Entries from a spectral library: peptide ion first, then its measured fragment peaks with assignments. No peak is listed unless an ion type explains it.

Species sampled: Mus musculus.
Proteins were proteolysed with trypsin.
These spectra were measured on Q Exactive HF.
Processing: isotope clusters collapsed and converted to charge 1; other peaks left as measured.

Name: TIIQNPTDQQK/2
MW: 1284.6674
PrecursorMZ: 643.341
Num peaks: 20
147.113 32 y1+
187.144 857 a2+
215.139 524 b2+
242.150 203 internal IQ
243.109 52 internal QN
258.145 23 y2-NH3+
356.193 60 internal IQN
358.682 55 y6++
386.203 42 y3-NH3+
403.229 27 y3+
442.193 44 internal PTDQ
456.281 30 b4+
470.726 34 y8-H2O++
536.274 42 y9++
570.254 33 internal PTDQQ
716.357 999 y6+
830.400 526 y7+
941.433 154 y8-NH3+
958.459 205 y8+
1071.542 287 y9+
Assignment confidence: secure, 99%

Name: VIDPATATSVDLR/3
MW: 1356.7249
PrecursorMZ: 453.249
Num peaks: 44
141.102 57 internal PA-CO
145.097 42 internal AT-CO
158.092 23 y1-NH3+
159.113 59 internal SV-CO
161.092 33 internal TS-CO
169.097 87 internal PA
173.092 35 internal AT
175.119 122 y1+
185.092 85 internal DP-CO
185.165 404 a2+
187.108 20 internal SV
189.087 30 internal TS
201.123 29 internal ID-CO
213.087 93 internal DP
213.160 130 b2+
229.118 31 internal ID
252.134 165 internal PAT-H2O
270.145 104 internal PAT
271.176 47 y2-NH3+
284.124 139 internal DPA
288.203 999 y2+
328.186 104 b3+
341.182 53 internal PATA
385.172 57 internal DPAT
386.204 21 y3-NH3+
403.230 242 y3+
425.240 33 b4+
496.275 33 b5+
502.298 209 y4+
579.314 188 b6-H2O+
589.330 536 y5+
597.325 63 b6+
650.352 29 b7-H2O+
668.361 41 b7+
672.365 20 y6-H2O+
690.378 394 y6+
743.405 127 y7-H2O+
761.415 161 y7+
844.452 224 y8-H2O+
862.464 114 y8+
915.489 123 y9-H2O+
933.499 44 y9+
1012.543 127 y10-H2O+
1127.569 25 y11-H2O+
Assignment confidence: secure, 99%